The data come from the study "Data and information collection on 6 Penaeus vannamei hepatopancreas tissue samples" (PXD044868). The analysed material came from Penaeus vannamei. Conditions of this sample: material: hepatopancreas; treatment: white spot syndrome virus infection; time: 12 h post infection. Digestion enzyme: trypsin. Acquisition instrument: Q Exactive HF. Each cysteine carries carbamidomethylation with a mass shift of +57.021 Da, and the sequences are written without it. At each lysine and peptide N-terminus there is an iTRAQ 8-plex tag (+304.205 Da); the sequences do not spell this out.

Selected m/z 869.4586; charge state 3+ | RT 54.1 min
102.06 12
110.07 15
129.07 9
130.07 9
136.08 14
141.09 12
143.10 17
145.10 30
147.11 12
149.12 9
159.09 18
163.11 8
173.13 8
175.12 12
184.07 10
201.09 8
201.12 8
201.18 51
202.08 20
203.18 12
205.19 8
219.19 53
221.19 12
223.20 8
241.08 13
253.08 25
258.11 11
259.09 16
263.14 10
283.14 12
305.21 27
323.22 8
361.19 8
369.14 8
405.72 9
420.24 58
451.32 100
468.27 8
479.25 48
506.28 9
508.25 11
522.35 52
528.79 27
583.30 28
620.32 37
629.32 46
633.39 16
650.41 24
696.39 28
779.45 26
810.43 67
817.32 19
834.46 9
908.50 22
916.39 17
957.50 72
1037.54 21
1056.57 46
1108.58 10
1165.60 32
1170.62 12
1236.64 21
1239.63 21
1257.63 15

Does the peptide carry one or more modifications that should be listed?
Reportable modification: yes; deamidation on N1.

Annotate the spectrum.
451.32 -> y1; 522.35 -> y2; 650.41 -> y3; 779.45 -> y4; 908.50 -> y5; 1037.54 -> y6; 1108.58 -> y7; 1165.60 -> y8; 1236.64 -> y9; 420.24 -> b1; 583.30 -> b2; 696.39 -> b3; 810.43 -> b4; 957.50 -> b5; 1056.57 -> b6; 1170.62 -> b7; 1257.63 -> b8; 633.39 -> y3-17; 1239.63 -> b8-18; 129.07 -> AG internal; 173.13 -> SL-28 internal; 184.07 -> NS-18 internal; 201.09 -> AE internal; 201.12 -> SL internal; 202.08 -> NS internal; 241.08 -> EE-18 internal; 258.11 -> EQ internal; 259.09 -> EE internal; 361.19 -> NFV internal; 102.06 -> Imm-E; 136.08 -> Imm-Y

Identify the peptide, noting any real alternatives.
N(deam)YINFVNSLAGAEEEQAK, near certain

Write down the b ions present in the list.
b1, b2, b3, b4, b5, b6, b7 and b8.